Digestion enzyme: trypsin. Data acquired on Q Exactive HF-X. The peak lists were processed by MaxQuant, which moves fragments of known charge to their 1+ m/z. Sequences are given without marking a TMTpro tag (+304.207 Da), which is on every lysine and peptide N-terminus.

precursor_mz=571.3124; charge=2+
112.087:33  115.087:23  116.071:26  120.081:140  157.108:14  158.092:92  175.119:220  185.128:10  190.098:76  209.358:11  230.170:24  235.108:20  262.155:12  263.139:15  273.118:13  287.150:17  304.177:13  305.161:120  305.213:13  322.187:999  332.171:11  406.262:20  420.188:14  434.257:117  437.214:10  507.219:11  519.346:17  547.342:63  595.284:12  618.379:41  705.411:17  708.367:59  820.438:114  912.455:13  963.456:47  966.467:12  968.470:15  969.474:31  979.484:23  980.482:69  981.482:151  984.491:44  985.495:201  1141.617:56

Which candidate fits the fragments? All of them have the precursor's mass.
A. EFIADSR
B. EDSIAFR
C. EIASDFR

(C)

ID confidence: near certain
Annotated peaks:
112.087  Imm-R-17
120.081  Imm-F
157.108  y1-18
158.092  y1-17
175.119  y1
185.128  internal IA
304.177  y2-18
305.161  y2-17
305.213  cleaved tag
322.187  y2
406.262  a1
420.188  y3-17
434.257  b1
437.214  y3
507.219  y4-17
519.346  a2
547.342  b2
595.284  y5
618.379  b3
705.411  b4
708.367  y6
820.438  b5
1141.617  parent